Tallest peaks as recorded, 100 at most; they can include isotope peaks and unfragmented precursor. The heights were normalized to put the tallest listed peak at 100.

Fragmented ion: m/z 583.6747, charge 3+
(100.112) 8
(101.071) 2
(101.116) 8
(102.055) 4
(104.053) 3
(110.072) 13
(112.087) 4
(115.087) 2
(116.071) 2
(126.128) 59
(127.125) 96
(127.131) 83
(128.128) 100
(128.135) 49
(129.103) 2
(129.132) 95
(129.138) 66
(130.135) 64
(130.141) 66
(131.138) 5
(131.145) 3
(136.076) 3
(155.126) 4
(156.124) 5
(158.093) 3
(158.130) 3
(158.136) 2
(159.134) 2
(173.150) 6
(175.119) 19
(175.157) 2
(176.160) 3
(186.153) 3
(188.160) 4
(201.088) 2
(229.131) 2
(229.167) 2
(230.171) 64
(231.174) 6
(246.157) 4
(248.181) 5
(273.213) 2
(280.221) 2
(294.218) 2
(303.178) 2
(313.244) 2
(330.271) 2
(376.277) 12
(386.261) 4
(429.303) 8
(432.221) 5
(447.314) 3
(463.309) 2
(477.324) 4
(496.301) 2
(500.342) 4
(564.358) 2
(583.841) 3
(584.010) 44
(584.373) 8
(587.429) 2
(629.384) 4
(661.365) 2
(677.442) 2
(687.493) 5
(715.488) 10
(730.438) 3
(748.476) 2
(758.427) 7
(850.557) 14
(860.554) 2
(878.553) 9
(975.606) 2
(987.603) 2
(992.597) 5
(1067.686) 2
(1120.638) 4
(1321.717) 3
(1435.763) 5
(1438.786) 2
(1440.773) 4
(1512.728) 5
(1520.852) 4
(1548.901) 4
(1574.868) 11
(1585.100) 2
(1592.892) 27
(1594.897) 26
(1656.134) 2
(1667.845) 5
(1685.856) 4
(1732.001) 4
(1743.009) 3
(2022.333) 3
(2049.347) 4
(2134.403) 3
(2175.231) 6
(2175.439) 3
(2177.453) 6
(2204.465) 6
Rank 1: AK(+229.16)AEEMLSK(+229.16)QR
Estimated confidence: 0.99
Explained intensity: 69%
Cleavages seen: 7 of 10
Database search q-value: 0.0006
Taxon: Homo sapiens
Measured neutral mass: 1748.002 Da
Order not fixed by the main ion series: A1-K2, L7-K9
Fragment ions: 101.071 (Imm-Q) | 102.055 (Imm-E) | 104.053 (Imm-M) | 112.087 (Imm-R-NH3) | 126.128 (reporter) | 127.125 (reporter) | 127.131 (reporter) | 128.128 (reporter) | 128.135 (reporter) | 129.132 (reporter) | 129.138 (reporter) | 130.135 (reporter) | 130.141 (reporter) | 131.138 (reporter) | 131.145 (reporter) | 158.093 (y1-NH3) | 175.119 (y1) | 230.171 (whole tag) | 231.174 (whole tag isotope) | 303.178 (y2) | 429.303 (b2) | 496.301 (y6++) | 500.342 (b3) | 629.384 (b4) | 730.438 (y4-NH3) | 758.427 (b5) | 860.554 (y5) | 1120.638 (y7)

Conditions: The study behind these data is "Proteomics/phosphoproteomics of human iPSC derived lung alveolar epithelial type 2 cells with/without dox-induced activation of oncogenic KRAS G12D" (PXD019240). The sample material stems from Homo sapiens. Human iPSC-derived alveolar epithelial type 2 cells (iAEC2s) engineered with a doxycycline-inducible oncogenic KRAS G12D cassette were used to model the earliest events of lung adenocarcinoma initiation. Dox-exposed and vehicle-exposed cells were compared by TMT-labelled deep proteomics and phosphoproteomics; all eight samples were pooled in one TMT set, so every run holds both conditions. Conditions of this sample: strain: iPSC line with NKX2-1 GFP and SFTPC tdTomato reporters; material: iPSC-derived alveolar epithelial type 2 cells; genotype: doxycycline-inducible KRAS G12D in AAVS1; extract: whole proteome; tmt mix: doxycycline vs vehicle. The proteins had been digested by trypsin. Spectrometer: Q Exactive HF-X. The software merged each recognised isotope cluster into one peak at charge 1.